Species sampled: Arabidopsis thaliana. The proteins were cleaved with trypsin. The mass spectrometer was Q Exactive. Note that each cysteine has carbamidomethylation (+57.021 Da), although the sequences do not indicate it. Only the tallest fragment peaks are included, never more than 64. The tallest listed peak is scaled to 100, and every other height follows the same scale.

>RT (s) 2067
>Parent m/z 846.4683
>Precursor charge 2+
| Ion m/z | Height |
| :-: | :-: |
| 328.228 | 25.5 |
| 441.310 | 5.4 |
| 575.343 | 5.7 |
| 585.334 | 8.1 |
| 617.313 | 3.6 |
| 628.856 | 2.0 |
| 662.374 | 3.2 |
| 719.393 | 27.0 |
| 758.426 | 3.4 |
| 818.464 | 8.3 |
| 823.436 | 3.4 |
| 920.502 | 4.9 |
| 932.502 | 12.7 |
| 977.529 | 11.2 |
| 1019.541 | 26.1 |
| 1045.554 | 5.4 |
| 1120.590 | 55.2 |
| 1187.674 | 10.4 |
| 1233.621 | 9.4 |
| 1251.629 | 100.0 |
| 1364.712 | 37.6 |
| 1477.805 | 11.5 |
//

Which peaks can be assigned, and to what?
y12 at 1251.629 | y11 at 1120.590 | y13 at 1364.712 | y7 at 719.393 | y10 at 1019.541 | b3 at 328.228 | y9 at 932.502 | y14 at 1477.805 | y12-H2O at 1233.621 | y8 at 818.464 | y5 at 575.343 | b4 at 441.310 | y12-H2O^2 at 617.313 | y6 at 662.374

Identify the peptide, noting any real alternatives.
{"TLLIMTSNVGSSVIEK": "99%"}

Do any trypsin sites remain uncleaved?
Zero missed sites.